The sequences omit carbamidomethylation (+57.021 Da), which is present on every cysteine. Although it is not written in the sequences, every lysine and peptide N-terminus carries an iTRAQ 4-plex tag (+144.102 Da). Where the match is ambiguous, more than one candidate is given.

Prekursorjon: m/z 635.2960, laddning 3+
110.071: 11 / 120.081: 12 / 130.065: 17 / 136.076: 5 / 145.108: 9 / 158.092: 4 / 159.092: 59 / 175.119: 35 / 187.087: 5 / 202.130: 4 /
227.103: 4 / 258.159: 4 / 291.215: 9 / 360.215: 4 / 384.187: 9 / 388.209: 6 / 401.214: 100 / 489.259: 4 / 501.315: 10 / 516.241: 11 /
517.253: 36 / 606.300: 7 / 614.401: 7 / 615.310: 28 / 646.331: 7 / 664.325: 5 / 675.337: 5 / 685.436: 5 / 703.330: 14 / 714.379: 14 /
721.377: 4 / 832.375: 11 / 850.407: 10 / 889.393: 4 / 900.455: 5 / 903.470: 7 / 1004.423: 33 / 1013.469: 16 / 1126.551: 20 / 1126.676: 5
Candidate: GWEWEGDWVVDPER [0.99]
Modifications: only the fixed ones; Formula: C85[13C]3H118N21[15N]O26; Error: +0.2 ppm; Explained intensity: 71%; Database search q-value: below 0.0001; Source protein: Myoferlin (Myof, Q69ZN7); Location: 891-904; Species: Mus musculus
Assigned peaks: tag ion (145.11), y1-NH3 (158.09), Imm-W (159.09), y1 (175.12), b1 (202.13), int. PE (227.10), a2 (360.22), y3-NH3 (384.19), b2 (388.21), y3 (401.21), a3 (489.26), y4 (516.24), b3 (517.25), y5 (615.31), a4 (675.34), b4 (703.33), y6 (714.38), b5 (832.38), b6 (889.39), y7 (900.46), b7 (1004.42)

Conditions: The specimen is from Mus musculus. Conditions of this sample: material: sperm; itraq mix: Cmtm4 knockout and wild type. Protease used: trypsin. MS/MS acquired on Q Exactive.